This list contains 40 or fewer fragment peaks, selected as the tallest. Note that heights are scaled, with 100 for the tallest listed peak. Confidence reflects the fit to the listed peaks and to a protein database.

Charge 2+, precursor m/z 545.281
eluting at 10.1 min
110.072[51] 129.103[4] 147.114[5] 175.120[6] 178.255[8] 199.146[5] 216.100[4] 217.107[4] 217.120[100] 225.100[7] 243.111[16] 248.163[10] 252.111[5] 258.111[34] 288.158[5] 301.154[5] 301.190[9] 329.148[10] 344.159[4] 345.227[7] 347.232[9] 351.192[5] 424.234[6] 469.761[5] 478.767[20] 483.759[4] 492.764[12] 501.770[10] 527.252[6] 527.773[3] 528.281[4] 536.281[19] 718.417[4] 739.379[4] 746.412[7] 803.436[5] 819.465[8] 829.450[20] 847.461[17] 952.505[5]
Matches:
1) HGRPGIGATHS | firm, 99%
PTMs: none
Formula: C45H72N18O14
Calculated mass: 1088.5475 Da
Explained intensity: 40%
Protein: Small ribosomal subunit protein uS19 (RPS15, P62841)
Peptide ends: one end was not made by the enzyme
Residues the ladder does not order: G2-R3, P4-A8
Fragment annotation: 243.111 y2, 344.159 y3, 739.379 y8, 952.505 y10, 351.192 b3, 746.412 b8, 847.461 b9, 424.234 b9²⁺, 492.764 b10²⁺, 225.100 y2-H2O, 829.450 b9-H2O, 483.759 b10-H2O²⁺, 718.417 a8, 819.465 a9, 536.281 prec-H2O²⁺, 110.072 H immonium

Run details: organism=Homo sapiens. HA/SBP-tagged ACAD10 affinity-purified from HepG2 lysate with anti-HA or streptavidin beads; S-Trap digestion with trypsin/LysC; nano-LC reversed-phase C18 gradient; Orbitrap Fusion Lumos DDA with HCD, Orbitrap MS1/MS2; Proteome Discoverer Sequest search. The sample: material: cell lysate affinity pull-down; extract: anti-HA pull-down. Digestion of the proteins employed trypsin. How were the spectra acquired? On Orbitrap Fusion Lumos, using HCD.